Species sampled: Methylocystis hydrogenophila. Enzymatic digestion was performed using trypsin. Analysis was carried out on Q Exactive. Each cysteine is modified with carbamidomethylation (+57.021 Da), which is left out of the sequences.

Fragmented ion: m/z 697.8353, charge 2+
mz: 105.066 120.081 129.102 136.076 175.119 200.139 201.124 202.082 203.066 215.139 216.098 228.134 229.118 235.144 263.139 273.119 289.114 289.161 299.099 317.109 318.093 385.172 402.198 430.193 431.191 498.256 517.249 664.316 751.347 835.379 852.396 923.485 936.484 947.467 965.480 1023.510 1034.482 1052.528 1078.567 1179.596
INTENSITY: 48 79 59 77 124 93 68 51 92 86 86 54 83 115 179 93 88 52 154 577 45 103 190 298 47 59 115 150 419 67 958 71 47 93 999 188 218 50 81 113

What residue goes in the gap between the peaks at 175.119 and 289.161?
The interval measures 114.042 and matches asparagine (N), residue mass 114.043.

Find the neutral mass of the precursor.
1393.656 Da. Working: subtract the proton mass 1.00728 from the m/z, then multiply by 2.

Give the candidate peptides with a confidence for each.
DSNILTSFNNNR - 0.99

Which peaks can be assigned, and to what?
ion	m/z
y8	965.480
y7	852.396
b3	317.109
y6	751.347
b4	430.193
a4	402.198
b3-H2O	299.099
y5	664.316
y1	175.119
y4	517.249
int(NI-CO)	200.139
y8-H2O	947.467
b2	203.066
a3	289.114
int(LT)	215.139
y9	1078.567
immonium F	120.081
int(NI)	228.134
y2	289.161
int(SN)	202.082

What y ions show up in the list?
y1, y2, y4, y5, y6, y7, y8 and y9.